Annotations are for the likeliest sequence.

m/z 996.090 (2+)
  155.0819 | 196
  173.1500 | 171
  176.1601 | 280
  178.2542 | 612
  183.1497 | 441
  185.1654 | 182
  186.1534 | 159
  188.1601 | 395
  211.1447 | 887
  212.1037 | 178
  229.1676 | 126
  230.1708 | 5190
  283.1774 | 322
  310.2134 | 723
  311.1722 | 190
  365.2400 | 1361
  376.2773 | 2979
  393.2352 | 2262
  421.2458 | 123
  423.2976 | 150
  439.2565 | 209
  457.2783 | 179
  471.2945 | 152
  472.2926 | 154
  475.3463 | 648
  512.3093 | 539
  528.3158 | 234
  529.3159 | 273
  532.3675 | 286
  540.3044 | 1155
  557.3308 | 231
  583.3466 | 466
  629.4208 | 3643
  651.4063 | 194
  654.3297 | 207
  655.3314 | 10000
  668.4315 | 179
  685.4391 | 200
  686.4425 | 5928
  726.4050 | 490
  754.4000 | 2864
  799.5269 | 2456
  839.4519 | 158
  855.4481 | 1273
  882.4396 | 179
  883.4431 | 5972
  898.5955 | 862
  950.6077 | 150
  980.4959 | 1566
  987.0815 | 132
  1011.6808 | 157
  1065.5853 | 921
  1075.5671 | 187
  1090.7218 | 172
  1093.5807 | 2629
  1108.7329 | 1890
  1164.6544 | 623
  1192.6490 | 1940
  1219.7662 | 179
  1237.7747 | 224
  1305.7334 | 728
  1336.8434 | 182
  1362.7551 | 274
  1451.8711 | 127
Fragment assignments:
m/z 376.2773: y(1) +K[TMT6plex]
m/z 475.3463: y(2) +V
m/z 532.3675: y(3) +G
m/z 629.4208: y(4) +P
m/z 686.4425: y(5) +G
m/z 799.5269: y(6) +I
m/z 898.5955: y(7) +V
m/z 1011.6808: y(8) +L
m/z 1108.7329: y(9) +P
m/z 1237.7747: y(10) +E
m/z 1336.8434: y(11) +V
m/z 1451.8711: y(12) +D
m/z 393.2352: b(1) +[TMT6plex]-Y
m/z 540.3044: b(2) +F
m/z 655.3314: b(3) +D
m/z 754.4000: b(4) +V
m/z 883.4431: b(5) +E
m/z 980.4959: b(6) +P
m/z 1093.5807: b(7) +L
m/z 1192.6490: b(8) +V
m/z 1305.7334: b(9) +I
m/z 1362.7551: b(10) +G
m/z 1219.7662: y(10)-H2O
m/z 1075.5671: b(7)-H2O
m/z 365.2400: a(1)
m/z 512.3093: a(2)
m/z 726.4050: a(4)
m/z 855.4481: a(5)
m/z 1065.5853: a(7)
m/z 1164.6544: a(8)
m/z 987.0815: precursor-H2O^2
m/z 155.0819: internal GP
m/z 183.1497: internal PL-CO
m/z 211.1447: internal PL
m/z 212.1037: internal GPG
m/z 310.2134: internal PLV
m/z 311.1722: internal GPGV
m/z 423.2976: internal PLVI
m/z 439.2565: internal VEPL
m/z 230.1708: tag ion
Ranked matches:
1) [TMT6plex]-YFDVEPLVIGPGVK[TMT6plex] (0.99)
Mods: a TMT 6/10/11-plex tag on the N-terminus and a TMT 6/10/11-plex tag on K14
Elemental formula: C90[13C]8H153N17[15N]2O24
Calculated monoisotopic mass: 1990.1545 Da
Explained intensity: 92%
Bonds covered: 13 of 13
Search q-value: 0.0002
Species: Desulfitobacterium hafniense
Precursor neutral mass: 1990.165 Da
Order taken from the database: none

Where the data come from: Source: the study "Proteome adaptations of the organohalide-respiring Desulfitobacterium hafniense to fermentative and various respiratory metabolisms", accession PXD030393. Organism of origin: Desulfitobacterium hafniense DCB-2. Sample details: strain: DCB-2; material: cells; extract: OFF-Gel peptide fraction; fraction: 02. Digestion was done with trypsin. Mass spectrometer Orbitrap Fusion Lumos, fragmentation HCD.